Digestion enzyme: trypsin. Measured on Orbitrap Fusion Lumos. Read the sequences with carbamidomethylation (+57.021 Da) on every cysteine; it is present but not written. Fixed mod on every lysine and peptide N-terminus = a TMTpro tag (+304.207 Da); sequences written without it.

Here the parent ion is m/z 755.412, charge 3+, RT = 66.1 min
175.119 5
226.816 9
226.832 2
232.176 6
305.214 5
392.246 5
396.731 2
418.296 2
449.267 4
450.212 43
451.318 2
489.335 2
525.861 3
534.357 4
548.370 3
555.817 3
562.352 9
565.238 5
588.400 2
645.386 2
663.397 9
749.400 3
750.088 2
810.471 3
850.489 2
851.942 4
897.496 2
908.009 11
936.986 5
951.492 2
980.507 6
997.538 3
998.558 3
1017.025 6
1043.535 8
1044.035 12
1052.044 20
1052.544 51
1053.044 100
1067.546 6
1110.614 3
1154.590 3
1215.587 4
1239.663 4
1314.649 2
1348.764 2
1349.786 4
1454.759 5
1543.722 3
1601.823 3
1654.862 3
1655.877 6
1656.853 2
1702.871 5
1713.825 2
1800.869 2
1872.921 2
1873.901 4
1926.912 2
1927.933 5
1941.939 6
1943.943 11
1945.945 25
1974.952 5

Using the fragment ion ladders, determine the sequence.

Charge 3+ and m/z 755.412 put the neutral mass of the precursor at 2263.214 Da.

y ladder (C-terminus first), start = water + proton (19.018):
y1 175.119: +156.101 = R
y ion 450.212: +275.093 = tentatively M(+15.99) + Q, order unknown
y ion 565.238: +115.026 = D
y ion 997.538: +432.300 = K(+304.21)
y ion 1110.614: +113.076 = L/I
y ion 1239.663: +129.049 = E
y ion 1454.759: +215.096 = tentatively N + T, or Q + S, order unknown
y ion 1601.823: +147.064 = F
y ion 1702.871: +101.048 = T
From the final y ion to the whole peptide (MH+): 561.35 = tentatively R + T, after taking off the terminal +304.21, order unknown

b series (read from the N-terminus; start 1.007, a proton):
b1 392.246: +391.239 = S with the terminal +304.21
b2 449.267: +57.021 = G
b3 562.352: +113.085 = L/I
b4 663.397: +101.045 = T
b5 810.471: +147.074 = F
b6 897.496: +87.025 = S
b8 1154.590: +257.094 = tentatively C(+57.02) + P, or E + Q, order unknown

Joining the ladders at b 897.496 and y 1239.663: 128.07 = Q

These singly charged ions give only part of the sequence: SGLTFSQELKD<gap 275.093>R. Mass does not tell L from I, so L stands for either.

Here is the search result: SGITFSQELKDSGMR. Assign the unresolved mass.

The gap of 275.093 is SGM, calculated 275.094.
Whole peptide: calculated 2263.213 Da, measured 2263.214.

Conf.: 0.99
Fragment assignments: y1 at 175.12, cleaved tag at 305.21, b1 at 392.25, b2 at 449.27, y4 at 450.21, a3 at 534.36, y7^2 at 555.82, b3 at 562.35, y5 at 565.24, b4-H2O at 645.39, b4 at 663.40, prec-H2O^3 at 749.40, b5 at 810.47, b10^2 at 850.49, y12^2 at 851.94, b6 at 897.50, b11^2 at 908.01, y14^2 at 936.99, y6-NH3 at 980.51, y6 at 997.54, y7 at 1110.61, b8 at 1154.59, y8 at 1239.66, y10 at 1454.76, y11 at 1601.82, y12 at 1702.87